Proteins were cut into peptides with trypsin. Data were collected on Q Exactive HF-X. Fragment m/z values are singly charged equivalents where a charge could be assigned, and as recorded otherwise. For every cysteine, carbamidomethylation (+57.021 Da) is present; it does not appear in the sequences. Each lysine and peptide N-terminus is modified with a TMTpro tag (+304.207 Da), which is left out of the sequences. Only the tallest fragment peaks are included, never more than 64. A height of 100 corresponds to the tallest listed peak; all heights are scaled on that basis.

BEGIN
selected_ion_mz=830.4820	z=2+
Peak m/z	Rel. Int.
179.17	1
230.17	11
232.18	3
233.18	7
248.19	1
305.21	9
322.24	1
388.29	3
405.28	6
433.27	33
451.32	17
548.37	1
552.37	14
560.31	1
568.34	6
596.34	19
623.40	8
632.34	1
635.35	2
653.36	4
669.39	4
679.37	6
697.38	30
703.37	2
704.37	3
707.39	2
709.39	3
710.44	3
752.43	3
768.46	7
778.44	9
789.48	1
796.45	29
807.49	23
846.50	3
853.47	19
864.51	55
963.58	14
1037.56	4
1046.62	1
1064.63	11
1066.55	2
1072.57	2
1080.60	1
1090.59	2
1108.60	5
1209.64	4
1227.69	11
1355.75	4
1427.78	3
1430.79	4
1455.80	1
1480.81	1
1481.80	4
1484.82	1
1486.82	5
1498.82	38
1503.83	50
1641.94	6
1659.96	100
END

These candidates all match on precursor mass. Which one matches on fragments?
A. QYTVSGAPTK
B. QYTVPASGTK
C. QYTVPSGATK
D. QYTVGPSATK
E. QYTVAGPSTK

Answer: D, QYTVGPSATK.

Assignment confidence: 0.99
Annotation: 451.32 [y1], 552.37 [y2], 623.40 [y3], 710.44 [y4], 807.49 [y5], 864.51 [y6], 963.58 [y7], 1064.63 [y8], 1227.69 [y9], 433.27 [b1], 596.34 [b2], 697.38 [b3], 796.45 [b4], 853.47 [b5], 1037.56 [b7], 1108.60 [b8], 1209.64 [b9], 789.48 [y5-H2O], 846.50 [y6-H2O], 1046.62 [y8-H2O], 679.37 [b3-H2O], 778.44 [b4-H2O], 1090.59 [b8-H2O], 405.28 [a1], 568.34 [a2], 669.39 [a3], 768.46 [a4], 1080.60 [a8], 1659.96 [p], 305.21 [intact tag]